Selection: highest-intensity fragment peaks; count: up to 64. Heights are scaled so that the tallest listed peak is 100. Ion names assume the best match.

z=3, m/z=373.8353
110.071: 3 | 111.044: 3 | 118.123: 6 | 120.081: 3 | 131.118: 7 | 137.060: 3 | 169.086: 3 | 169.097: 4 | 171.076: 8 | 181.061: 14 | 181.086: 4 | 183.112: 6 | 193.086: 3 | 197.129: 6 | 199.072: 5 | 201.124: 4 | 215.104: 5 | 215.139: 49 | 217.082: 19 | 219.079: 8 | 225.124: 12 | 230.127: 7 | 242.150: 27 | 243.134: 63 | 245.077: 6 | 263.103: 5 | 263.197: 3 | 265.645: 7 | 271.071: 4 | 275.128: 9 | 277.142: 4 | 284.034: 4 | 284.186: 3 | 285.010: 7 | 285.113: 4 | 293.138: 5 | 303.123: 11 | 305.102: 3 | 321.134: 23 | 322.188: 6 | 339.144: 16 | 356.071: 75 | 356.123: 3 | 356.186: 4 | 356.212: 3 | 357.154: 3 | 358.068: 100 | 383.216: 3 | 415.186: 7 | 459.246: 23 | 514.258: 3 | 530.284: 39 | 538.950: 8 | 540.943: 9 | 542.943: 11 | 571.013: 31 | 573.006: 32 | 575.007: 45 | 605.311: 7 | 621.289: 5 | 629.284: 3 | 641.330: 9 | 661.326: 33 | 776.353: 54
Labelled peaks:
| m/z | ion |
|---|---|
| 322.188 | y2 +RF |
| 459.246 | y3 +H |
| 230.127 | y3++ |
| 530.284 | y4 +A |
| 265.645 | y4++ |
| 661.326 | y5 +M |
| 776.353 | y6 +D |
| 245.077 | b2 +DE |
| 217.082 | a2 |
| 110.071 | imm. H |
| 120.081 | imm. F |
Best candidate: DEVDMAHRF
Assignment confidence: very high
Formula: C47H70N14O16S; Monoisotopic mass: 1118.4815 Da; Precursor error: +2.3 ppm; Intensity explained: 22%; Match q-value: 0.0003; Source protein: ADP-ribosylhydrolase ARH3 (ADPRS, Q9NX46); Position in protein: 96-104; Species: Homo sapiens; Measured neutral mass: 1118.484 Da

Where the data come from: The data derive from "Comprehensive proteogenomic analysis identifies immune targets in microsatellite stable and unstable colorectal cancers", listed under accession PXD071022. This one is from Homo sapiens. The sample: material: primary tumor tissue (rectum); clinical group: rectum adenocarcinoma; extract: HLA class I peptides (W6/32 immunoprecipitation). The peptides were not produced by a protease digestion step. Instrument used: Orbitrap Ascend.